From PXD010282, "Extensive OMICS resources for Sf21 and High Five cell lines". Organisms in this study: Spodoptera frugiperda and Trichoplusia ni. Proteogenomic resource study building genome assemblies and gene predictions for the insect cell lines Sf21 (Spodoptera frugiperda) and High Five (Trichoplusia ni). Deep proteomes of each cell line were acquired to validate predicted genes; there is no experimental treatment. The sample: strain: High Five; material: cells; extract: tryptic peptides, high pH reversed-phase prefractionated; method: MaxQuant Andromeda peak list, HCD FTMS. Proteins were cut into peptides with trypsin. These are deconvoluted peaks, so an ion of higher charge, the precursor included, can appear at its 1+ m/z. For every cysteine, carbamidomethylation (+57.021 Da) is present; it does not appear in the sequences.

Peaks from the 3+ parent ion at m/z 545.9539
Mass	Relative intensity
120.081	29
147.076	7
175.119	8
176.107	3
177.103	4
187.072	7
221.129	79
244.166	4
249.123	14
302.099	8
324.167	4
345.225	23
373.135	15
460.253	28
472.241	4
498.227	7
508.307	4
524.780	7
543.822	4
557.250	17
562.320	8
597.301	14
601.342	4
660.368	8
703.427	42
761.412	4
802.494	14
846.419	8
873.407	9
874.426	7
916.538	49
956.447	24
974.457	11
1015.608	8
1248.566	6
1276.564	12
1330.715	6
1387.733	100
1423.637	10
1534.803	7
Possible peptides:
- TFGEDAVNVGVRFPK: 0.99
Mods: none; Chemical formula: C74H114N20O22; Theoretical neutral mass: 1634.8417 Da; Error: -1.1 ppm; Intensity explained: 63%; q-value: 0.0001; Source protein: Hypoxia up-regulated protein 1 (LOC113508064, A0A7E5X2D5); Residues whose order the peaks leave open: G10-F13, P14-K15
What each peak is:
y2 244.166
y6 703.427
y7 802.494
y8 916.538
y9 1015.608
y9++ 508.307
y10++ 543.822
y11++ 601.342
y12 1330.715
y13 1387.733
y14 1534.803
b2 249.123
a2 221.129
GE internal 187.072
GED internal 302.099
GEDA internal 373.135
Imm-F 120.081